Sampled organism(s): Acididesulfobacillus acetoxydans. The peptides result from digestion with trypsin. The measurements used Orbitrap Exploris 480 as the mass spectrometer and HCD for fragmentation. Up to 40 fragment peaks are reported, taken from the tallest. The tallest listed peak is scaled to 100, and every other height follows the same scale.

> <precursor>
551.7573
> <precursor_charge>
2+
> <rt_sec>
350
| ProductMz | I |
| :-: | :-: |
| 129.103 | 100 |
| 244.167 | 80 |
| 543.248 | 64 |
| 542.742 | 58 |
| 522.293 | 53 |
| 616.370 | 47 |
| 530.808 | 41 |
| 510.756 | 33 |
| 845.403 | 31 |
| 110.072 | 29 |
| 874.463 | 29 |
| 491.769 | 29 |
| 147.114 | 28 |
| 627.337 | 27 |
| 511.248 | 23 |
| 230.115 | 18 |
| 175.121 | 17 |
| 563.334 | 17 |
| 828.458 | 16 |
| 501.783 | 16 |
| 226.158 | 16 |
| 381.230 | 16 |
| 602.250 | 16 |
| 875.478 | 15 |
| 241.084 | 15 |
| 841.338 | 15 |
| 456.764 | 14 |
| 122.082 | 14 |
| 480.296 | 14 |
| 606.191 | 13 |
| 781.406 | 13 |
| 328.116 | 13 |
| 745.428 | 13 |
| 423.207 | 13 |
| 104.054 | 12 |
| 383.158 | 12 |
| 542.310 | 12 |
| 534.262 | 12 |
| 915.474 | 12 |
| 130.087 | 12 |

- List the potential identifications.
  1. QESMM[+15.9949]VHPK	0.85
2. QESM[+15.9949]MVHPK	0.10
The site of the modification is ambiguous.

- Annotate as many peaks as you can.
  * 147.114 = y1 +K
* 244.167 = y2 +P
* 381.230 = y3 +H
* 480.296 = y4 +V
* 627.337 = y5 +M[+15.9949]
* 845.403 = y7 +SM
* 423.207 = y7++
* 129.103 = y1-H2O
* 130.087 = y1-NH3
* 226.158 = y2-H2O
* 563.334 = y5-CH4SO
* 781.406 = y7-CH4SO
* 241.084 = b2-NH3
* 328.116 = b3-NH3
* 606.191 = b5-NH3
* 841.338 = b7-H2O
* 230.115 = a2
* 543.248 = parent-NH3++
* 104.054 = immonium M
* 110.072 = immonium H

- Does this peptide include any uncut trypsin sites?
  No, none.

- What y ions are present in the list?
  y1, y2, y3, y4, y5 and y7.